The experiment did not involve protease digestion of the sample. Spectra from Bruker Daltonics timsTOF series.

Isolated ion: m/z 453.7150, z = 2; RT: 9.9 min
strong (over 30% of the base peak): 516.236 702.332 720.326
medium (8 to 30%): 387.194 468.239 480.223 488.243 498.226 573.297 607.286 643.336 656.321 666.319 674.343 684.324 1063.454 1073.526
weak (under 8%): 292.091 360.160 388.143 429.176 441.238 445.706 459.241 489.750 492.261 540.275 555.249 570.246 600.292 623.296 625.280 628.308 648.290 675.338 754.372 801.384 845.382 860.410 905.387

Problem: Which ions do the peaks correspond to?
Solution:
720.326,y7
459.241,b5
573.297,b7
702.332,b8
801.384,y8-H2O
441.238,b5-H2O
684.324,b8-H2O
674.343,a8
675.338,a8 isotope

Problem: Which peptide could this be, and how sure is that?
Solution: SVKGSGGEW
Confidence in the match: high, 98%